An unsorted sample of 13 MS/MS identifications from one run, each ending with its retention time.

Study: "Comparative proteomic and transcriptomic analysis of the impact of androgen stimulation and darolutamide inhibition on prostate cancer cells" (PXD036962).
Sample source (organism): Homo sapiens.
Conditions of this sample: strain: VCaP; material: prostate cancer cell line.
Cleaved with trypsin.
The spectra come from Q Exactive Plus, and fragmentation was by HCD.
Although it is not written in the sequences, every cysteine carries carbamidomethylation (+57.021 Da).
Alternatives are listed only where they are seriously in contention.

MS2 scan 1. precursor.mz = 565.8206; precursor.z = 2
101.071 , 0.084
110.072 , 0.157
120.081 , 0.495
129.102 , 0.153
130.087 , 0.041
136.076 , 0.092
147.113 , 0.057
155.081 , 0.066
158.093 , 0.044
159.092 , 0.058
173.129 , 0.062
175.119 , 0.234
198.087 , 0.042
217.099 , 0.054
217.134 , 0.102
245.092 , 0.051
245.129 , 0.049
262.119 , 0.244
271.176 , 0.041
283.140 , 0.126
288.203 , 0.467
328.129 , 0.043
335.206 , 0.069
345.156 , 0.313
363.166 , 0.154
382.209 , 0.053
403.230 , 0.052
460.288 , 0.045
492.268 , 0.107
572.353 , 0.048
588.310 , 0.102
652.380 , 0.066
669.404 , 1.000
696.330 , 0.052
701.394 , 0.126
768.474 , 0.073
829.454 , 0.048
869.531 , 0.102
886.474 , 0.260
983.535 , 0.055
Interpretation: FNTVPGVQLR (0.99)
Identified fragments: 101.071 immonium Q; 120.081 immonium F; 155.081 int(PG); 158.093 y1-NH3; 175.119 y1; 245.092 b2-NH3; 262.119 b2; 271.176 y2-NH3; 288.203 y2; 335.206 y6^2+; 345.156 b3-H2O; 363.166 b3; 382.209 int(PGVQ); 572.353 y5; 652.380 y6-NH3; 669.404 y6; 768.474 y7
Likely also present: FPGQLNADLR (2+, m/z 565.80): 245.129 b2; 403.230 y3; 588.310 y5; 701.394 y6; 829.454 y7; 886.474 y8
Recorded at 54.9 min

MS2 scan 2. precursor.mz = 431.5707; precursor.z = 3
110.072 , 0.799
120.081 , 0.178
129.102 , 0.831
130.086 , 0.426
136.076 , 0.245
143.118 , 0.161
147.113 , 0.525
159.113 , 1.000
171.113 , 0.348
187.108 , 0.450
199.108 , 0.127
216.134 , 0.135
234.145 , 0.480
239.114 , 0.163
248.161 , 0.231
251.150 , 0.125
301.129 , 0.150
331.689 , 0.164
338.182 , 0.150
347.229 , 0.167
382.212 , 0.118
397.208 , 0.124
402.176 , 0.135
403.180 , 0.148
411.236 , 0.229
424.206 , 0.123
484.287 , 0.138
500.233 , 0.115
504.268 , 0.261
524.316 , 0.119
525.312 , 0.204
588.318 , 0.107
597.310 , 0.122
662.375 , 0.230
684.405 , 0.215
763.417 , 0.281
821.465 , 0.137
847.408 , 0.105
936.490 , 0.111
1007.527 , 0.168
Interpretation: VSVADHSLHLSK (0.99)
Identified fragments: 110.072 immonium H; 129.102 y1-H2O; 130.086 y1-NH3; 143.118 int(VA-CO); 147.113 y1; 159.113 a2; 171.113 int(VA); 187.108 b2; 216.134 y2-H2O; 234.145 y2; 251.150 int(LH); 338.182 int(HSL); 347.229 y3; 411.236 y7^2+; 484.287 y4; 504.268 y9^2+; 588.318 y11-H2O^2+; 684.405 y6; 821.465 y7; 936.490 y8; 1007.527 y9
Recorded at 36.3 min

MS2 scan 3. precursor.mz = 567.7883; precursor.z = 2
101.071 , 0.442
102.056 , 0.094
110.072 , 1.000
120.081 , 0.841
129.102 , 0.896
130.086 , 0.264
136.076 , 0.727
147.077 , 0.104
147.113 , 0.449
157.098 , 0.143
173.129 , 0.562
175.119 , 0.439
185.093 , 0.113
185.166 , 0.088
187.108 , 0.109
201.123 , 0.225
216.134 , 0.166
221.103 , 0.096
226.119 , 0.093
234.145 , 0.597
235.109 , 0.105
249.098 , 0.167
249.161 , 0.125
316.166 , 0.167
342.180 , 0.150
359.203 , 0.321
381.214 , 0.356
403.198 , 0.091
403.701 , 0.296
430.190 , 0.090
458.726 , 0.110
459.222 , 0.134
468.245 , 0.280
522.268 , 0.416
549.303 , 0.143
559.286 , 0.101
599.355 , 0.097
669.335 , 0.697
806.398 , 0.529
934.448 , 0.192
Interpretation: SLQHFYPSR (0.99)
Identified fragments: 101.071 immonium Q; 110.072 immonium H; 120.081 immonium F; 136.076 immonium Y; 157.098 int(PS-CO); 173.129 a2; 175.119 y1; 185.093 int(PS); 201.123 b2; 342.180 y3-NH3; 359.203 y3; 403.701 y6^2+; 458.726 y7-H2O^2+; 459.222 y7-NH3^2+; 522.268 y4; 669.335 y5; 806.398 y6; 934.448 y7
Recorded at 38.1 min

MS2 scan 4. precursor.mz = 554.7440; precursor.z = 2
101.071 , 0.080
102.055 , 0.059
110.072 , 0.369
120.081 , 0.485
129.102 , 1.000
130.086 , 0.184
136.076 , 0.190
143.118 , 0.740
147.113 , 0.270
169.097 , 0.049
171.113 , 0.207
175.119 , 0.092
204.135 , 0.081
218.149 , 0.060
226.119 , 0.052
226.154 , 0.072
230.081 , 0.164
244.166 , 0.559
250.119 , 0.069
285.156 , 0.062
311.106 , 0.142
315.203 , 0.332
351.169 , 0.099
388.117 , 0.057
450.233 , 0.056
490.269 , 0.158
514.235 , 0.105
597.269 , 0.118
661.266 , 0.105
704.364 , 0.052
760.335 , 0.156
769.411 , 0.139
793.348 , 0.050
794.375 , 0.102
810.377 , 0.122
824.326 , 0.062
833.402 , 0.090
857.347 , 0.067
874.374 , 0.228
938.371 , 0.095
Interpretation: AVNYM[+15.9949]YM[+15.9949]GK (0.99)
Identified fragments: 129.102 y1-H2O; 130.086 y1-NH3; 136.076 immonium Y; 143.118 a2; 147.113 y1; 171.113 b2; 204.135 y2; 285.156 b3; 351.169 y3; 450.233 y4-CH4SO; 514.235 y4; 597.269 y5-CH4SO; 661.266 y5; 760.335 y6-CH4SO; 824.326 y6; 874.374 y7-CH4SO; 938.371 y7
Recorded at 30.5 min

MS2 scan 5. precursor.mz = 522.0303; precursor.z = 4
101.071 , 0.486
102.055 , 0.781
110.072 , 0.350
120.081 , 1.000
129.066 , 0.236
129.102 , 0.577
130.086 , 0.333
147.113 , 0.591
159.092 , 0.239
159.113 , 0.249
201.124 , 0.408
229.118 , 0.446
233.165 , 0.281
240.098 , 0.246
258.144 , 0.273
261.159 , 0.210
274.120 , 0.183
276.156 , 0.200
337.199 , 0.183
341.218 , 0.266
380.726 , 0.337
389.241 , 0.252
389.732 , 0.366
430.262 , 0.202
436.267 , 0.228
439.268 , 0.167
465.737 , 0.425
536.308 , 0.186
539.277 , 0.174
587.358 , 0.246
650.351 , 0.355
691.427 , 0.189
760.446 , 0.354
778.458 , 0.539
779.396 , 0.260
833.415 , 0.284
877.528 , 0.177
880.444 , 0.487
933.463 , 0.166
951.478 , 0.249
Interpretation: KAHVLAASVEQATENFLEK (0.99)
Identified fragments: 101.071 immonium Q; 102.055 immonium E; 110.072 immonium H; 120.081 immonium F; 129.102 y1-H2O; 130.086 y1-NH3; 147.113 y1; 201.124 int(VE-CO); 229.118 int(VE); 233.165 int(FL-CO); 258.144 y2-H2O; 261.159 int(FL); 276.156 y2; 337.199 b3; 380.726 b8-H2O^2+; 389.241 y3; 389.732 b8^2+; 430.262 b9-H2O^2+; 436.267 b4; 439.268 b9^2+; 536.308 y4; 650.351 y5; 691.427 b7; 760.446 b8-H2O; 778.458 b8; 779.396 y6; 877.528 b9; 880.444 y7; 933.463 y8-H2O; 951.478 y8
Recorded at 67.2 min

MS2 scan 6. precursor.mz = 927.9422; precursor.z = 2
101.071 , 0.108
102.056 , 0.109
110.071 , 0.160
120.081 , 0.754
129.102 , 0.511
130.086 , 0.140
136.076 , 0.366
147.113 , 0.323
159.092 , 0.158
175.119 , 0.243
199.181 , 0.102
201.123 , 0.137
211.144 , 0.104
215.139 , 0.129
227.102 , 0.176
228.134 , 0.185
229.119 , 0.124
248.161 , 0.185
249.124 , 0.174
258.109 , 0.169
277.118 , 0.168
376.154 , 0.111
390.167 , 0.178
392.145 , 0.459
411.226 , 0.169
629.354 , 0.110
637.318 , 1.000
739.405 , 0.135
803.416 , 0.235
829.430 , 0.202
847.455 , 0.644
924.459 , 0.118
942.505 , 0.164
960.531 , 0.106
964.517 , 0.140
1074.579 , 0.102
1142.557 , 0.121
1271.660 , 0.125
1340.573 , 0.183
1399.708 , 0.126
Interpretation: FEDLM[+15.9949]ENLPLPEYTK (0.99)
Identified fragments: 102.056 immonium E; 120.081 immonium F; 129.102 y1-H2O; 130.086 y1-NH3; 136.076 immonium Y; 147.113 y1; 201.123 int(DL-CO); 211.144 int(LP); 227.102 int(PE); 228.134 int(NL); 229.119 int(DL); 248.161 y2; 249.124 a2; 277.118 b2; 376.154 int(DLM[+15.9949]); 390.167 int(LM[+15.9949]E); 392.145 b3; 411.226 y3; 637.318 y5; 847.455 y7; 960.531 y8; 1074.579 y9
Recorded at 71.2 min

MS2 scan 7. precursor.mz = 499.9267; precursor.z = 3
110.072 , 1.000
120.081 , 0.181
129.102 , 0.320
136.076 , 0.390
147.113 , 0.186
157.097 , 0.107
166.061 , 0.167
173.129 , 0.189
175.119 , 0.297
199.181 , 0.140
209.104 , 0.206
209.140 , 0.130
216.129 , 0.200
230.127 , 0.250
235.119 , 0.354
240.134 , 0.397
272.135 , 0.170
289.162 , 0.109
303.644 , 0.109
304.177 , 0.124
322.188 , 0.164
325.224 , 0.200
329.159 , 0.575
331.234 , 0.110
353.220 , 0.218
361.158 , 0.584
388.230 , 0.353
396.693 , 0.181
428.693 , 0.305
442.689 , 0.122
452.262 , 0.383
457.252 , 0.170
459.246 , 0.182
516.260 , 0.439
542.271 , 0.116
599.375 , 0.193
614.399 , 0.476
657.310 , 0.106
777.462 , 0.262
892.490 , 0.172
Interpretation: HALHM[+15.9949]DYILVNR (0.99)
Identified fragments: 110.072 immonium H; 136.076 immonium Y; 175.119 y1; 209.104 b2; 230.127 b4^2+; 272.135 y2-NH3; 289.162 y2; 303.644 b5^2+; 304.177 b3-H2O; 322.188 b3; 361.158 b6^2+; 388.230 y3; 442.689 b7^2+; 459.246 b4; 614.399 y5; 657.310 b6-CH4SO; 777.462 y6; 892.490 y7
Recorded at 40.9 min

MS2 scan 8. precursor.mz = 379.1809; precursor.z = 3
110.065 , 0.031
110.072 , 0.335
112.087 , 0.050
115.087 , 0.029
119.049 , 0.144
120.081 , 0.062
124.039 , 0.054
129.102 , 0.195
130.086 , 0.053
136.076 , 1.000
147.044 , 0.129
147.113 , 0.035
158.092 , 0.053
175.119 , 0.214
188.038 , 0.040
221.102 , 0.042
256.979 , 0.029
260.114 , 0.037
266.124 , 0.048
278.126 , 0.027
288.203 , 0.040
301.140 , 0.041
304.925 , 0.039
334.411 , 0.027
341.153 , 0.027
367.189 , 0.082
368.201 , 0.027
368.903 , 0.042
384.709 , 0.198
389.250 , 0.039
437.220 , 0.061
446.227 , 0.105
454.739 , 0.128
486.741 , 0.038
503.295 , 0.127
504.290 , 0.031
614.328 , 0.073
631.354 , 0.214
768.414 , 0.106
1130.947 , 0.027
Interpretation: YGM[+15.9949]HQNTLR (0.99)
Identified fragments: 110.072 immonium H; 112.087 immonium R-NH3; 136.076 immonium Y; 158.092 y1-NH3; 175.119 y1; 266.124 int(HQ); 288.203 y2; 384.709 y6^2+; 389.250 y3; 454.739 y8-CH4SO^2+; 486.741 y8^2+; 503.295 y4; 614.328 y5-NH3; 631.354 y5; 768.414 y6
Recorded at 20.0 min

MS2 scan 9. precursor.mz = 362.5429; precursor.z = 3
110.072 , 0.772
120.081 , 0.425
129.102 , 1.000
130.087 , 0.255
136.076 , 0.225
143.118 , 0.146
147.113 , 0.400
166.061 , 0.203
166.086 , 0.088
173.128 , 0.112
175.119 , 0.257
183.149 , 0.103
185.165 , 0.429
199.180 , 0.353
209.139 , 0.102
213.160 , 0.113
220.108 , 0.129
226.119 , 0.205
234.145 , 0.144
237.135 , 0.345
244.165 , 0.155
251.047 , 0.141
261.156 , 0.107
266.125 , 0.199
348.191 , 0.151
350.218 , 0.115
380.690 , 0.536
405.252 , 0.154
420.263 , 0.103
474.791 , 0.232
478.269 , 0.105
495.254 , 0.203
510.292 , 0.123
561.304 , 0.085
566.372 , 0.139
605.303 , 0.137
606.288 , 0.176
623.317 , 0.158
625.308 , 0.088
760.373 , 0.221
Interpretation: LLVHQFSNK (0.99)
Identified fragments: 110.072 immonium H; 120.081 immonium F; 129.102 y1-H2O; 130.087 y1-NH3; 147.113 y1; 166.086 y3-NH3^2+; 185.165 int(LV-CO); 199.180 a2; 209.139 int(VH-CO); 213.160 int(LV); 237.135 int(VH); 261.156 y2; 266.125 int(HQ); 348.191 y3; 350.218 int(LVH); 380.690 y6^2+; 495.254 y4; 605.303 y5-H2O; 606.288 y5-NH3; 623.317 y5; 760.373 y6
Recorded at 37.0 min

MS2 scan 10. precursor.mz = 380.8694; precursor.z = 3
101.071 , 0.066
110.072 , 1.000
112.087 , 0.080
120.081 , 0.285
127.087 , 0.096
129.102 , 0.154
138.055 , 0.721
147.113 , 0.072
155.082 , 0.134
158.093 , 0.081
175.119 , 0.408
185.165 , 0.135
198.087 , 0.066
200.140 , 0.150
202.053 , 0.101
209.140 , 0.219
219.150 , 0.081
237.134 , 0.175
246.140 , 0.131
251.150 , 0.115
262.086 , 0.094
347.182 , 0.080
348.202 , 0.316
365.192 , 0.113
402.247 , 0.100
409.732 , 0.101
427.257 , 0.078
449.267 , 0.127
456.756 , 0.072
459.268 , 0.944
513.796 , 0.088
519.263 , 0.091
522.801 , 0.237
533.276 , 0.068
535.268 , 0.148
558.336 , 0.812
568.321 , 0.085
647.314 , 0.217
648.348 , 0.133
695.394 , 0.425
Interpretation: AM[+15.9949]NLHVGNLR (0.99)
Identified fragments: 110.072 immonium H; 112.087 immonium R-NH3; 155.082 b2-CH4SO; 158.093 y1-NH3; 175.119 y1; 209.140 int(HV-CO); 237.134 int(HV); 251.150 int(LH); 262.086 int(M[+15.9949]N); 348.202 y6^2+; 365.192 int(NLH); 402.247 y3; 459.268 y4; 558.336 y5; 695.394 y6
Recorded at 35.9 min

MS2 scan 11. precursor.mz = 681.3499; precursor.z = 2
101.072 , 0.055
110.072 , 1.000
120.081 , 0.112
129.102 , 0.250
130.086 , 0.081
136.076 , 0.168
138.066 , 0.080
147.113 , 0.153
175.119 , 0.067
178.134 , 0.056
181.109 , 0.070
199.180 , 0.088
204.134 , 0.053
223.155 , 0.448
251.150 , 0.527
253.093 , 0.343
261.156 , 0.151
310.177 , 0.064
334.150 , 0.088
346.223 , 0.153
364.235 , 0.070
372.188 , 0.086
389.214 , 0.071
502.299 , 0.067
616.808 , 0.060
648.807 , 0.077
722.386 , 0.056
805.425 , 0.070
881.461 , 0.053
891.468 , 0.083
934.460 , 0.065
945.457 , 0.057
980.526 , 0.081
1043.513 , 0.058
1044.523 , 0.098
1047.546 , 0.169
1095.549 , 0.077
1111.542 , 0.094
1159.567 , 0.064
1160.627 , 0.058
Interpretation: HLIEM[+15.9949]GYLQGGK (0.99)
Identified fragments: 101.072 immonium Q; 110.072 immonium H; 129.102 y1-H2O; 130.086 y1-NH3; 136.076 immonium Y; 147.113 y1; 204.134 y2; 223.155 a2; 251.150 b2; 261.156 y3; 346.223 b3-H2O; 364.235 b3; 372.188 y4-NH3; 389.214 y4; 502.299 y5; 722.386 y7; 805.425 y8-CH4SO; 934.460 y9-CH4SO; 1047.546 y10-CH4SO; 1111.542 y10; 1160.627 y11-CH4SO
Recorded at 40.6 min

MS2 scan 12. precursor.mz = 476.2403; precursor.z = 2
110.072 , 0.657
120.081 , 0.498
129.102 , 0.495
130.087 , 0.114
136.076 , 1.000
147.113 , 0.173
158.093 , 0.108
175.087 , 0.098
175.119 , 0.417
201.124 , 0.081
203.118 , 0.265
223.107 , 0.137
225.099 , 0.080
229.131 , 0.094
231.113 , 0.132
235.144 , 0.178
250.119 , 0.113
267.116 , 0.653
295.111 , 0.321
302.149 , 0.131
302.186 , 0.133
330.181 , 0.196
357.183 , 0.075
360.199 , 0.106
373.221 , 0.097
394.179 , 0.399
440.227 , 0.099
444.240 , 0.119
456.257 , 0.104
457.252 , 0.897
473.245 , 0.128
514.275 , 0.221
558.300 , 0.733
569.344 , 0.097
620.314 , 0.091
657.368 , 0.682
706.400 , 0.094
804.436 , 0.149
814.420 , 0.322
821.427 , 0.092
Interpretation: M[+15.9949]FVTPGAGR (0.99)
Identified fragments: 120.081 immonium F; 158.093 y1-NH3; 175.119 y1; 201.124 int(VT); 229.131 y5^2+; 231.113 b2-CH4SO; 267.116 a2; 295.111 b2; 330.181 b3-CH4SO; 360.199 y4; 394.179 b3; 440.227 y5-NH3; 444.240 p-CH4SO^2+; 457.252 y5; 558.300 y6; 657.368 y7; 804.436 y8
Recorded at 34.9 min

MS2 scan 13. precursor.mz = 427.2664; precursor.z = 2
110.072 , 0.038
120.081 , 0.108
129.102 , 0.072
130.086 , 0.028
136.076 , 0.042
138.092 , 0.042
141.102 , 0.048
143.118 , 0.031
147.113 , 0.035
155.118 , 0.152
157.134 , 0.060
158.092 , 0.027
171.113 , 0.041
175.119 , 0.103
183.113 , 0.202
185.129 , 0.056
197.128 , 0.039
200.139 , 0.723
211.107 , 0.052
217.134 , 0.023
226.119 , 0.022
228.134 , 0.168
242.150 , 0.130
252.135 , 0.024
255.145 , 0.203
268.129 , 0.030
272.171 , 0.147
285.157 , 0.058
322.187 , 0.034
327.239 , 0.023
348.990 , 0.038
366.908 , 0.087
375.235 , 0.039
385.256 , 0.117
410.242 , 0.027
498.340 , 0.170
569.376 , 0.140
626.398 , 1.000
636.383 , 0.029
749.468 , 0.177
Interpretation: NLGALLPR (0.99)
Identified fragments: 143.118 int(LG-CO); 157.134 int(AL-CO); 158.092 y1-NH3; 171.113 int(LG); 175.119 y1; 185.129 int(AL); 200.139 a2; 211.107 b2-NH3; 228.134 b2; 242.150 int(LGA); 255.145 y2-NH3; 268.129 b3-NH3; 272.171 y2; 285.157 b3; 385.256 y3; 498.340 y4; 569.376 y5; 626.398 y6
Recorded at 60.6 min